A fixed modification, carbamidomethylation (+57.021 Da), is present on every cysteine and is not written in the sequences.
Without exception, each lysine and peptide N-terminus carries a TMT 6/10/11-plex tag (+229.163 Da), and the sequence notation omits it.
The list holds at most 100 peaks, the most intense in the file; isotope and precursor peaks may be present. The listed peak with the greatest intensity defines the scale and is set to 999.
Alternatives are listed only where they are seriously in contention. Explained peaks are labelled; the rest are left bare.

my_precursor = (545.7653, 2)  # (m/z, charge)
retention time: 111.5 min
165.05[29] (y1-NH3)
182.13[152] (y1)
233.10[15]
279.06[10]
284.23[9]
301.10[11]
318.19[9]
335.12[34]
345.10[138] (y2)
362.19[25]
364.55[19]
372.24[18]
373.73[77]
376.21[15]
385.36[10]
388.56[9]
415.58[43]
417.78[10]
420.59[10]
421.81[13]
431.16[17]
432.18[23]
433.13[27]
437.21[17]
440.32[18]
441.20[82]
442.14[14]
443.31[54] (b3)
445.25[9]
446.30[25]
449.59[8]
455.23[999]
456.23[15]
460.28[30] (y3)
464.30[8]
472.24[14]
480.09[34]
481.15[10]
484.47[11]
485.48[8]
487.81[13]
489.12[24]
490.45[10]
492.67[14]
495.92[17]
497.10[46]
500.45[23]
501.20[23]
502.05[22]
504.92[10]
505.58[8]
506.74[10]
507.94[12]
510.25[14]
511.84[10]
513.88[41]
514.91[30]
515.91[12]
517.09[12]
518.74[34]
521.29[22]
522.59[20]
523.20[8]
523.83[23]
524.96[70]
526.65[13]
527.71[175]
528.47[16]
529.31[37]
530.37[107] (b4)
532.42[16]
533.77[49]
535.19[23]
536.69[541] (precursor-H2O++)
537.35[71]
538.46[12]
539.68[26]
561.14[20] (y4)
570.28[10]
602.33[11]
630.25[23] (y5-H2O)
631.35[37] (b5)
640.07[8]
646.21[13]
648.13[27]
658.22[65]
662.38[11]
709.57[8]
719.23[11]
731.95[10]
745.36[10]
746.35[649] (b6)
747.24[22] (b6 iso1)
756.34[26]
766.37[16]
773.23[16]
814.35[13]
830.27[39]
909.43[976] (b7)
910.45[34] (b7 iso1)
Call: AAASTDYY
Match probability: 0.99
Modifications: only the fixed ones; Molecular formula: C46[13C]4H72N9[15N]O17; Calculated monoisotopic mass: 1089.5181 Da; Mass error: -1.9 ppm; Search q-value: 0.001; Termini: one end was not made by the enzyme; Residues the ladder does not order: A1-A3

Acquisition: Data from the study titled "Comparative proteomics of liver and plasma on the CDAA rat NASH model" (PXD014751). Sample origin: Rattus norvegicus. The sample: strain: Han Wistar (RjHan:WI); time: 12 weeks on diet; diet: CDAA and CSAA animals mixed in one TMT plex. Protease used: trypsin. Fragmentation was carried out by CID, with Orbitrap Fusion Lumos as the instrument. Fragment masses are of low resolution, good to about 0.5 m/z.